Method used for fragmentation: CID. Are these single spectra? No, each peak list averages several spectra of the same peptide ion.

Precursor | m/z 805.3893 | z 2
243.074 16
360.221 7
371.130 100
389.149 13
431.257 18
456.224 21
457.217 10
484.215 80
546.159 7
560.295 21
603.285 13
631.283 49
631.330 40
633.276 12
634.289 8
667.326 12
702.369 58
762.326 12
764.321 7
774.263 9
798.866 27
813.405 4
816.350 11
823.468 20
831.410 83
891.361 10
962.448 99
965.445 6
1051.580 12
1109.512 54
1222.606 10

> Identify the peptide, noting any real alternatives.
QMQLFMEAAEAGGVK
Probability: 99%

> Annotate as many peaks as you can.
360.221 y(4)+, 431.257 y(5)+, 560.295 y(6)+, 631.330 y(7)+, 702.369 y(8)+, 831.410 y(9)+, 962.448 y(10)+, 1109.512 y(11)+, 1222.606 y(12)+, 813.405 y(9)-H2O+, 603.285 y(12)-NH3++, 667.326 y(13)-NH3++, 243.074 b(2)-NH3+, 371.130 b(3)-NH3+, 484.215 b(4)-NH3+, 631.283 b(5)-NH3+, 762.326 b(6)-NH3+, 891.361 b(7)-NH3+

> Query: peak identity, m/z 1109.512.
Identity of m/z 1109.512: y(11)+ - the last 11 residues (FMEAAEAGGVK), charge 1+.

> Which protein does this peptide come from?
Anthocyanidin 3-O-glucosyltransferase (BZ1, P16166), residues 95 to 109.

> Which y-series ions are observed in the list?
y4, y5, y6, y7, y8, y9, y10, y11 and y12.